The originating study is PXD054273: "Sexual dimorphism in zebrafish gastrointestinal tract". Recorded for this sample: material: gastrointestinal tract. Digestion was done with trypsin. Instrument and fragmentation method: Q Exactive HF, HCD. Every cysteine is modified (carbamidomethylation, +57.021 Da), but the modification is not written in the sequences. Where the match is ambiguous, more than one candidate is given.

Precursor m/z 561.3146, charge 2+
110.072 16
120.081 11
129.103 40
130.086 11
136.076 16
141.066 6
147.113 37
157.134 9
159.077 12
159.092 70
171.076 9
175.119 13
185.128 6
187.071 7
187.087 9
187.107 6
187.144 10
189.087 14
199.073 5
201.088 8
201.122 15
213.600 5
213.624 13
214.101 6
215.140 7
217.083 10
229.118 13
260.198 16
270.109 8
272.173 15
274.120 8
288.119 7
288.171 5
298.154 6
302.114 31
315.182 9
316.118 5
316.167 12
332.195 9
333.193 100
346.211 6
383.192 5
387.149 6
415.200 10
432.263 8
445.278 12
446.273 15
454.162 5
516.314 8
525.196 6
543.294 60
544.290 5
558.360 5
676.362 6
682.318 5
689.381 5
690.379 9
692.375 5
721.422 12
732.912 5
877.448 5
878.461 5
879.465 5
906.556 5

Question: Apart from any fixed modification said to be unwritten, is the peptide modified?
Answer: No, there is none to report.

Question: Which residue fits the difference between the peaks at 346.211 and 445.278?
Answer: The gap equals 99.067 and corresponds to valine (V), which has a residue mass of 99.068.

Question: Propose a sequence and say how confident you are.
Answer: ESALYLVAQK
Chance of being right: 0.99
Runners-up: nothing close

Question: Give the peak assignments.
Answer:
129.103  y(1)-H2O
147.113  y(1)
136.076  imm Y
189.087  a(2)
721.422  y(6)
445.278  y(4)
130.086  y(1)-NH3
217.083  b(2)
270.109  b(3)-H2O
288.119  b(3)
346.211  y(3)
199.073  b(2)-H2O
558.360  y(5)
383.192  b(4)-H2O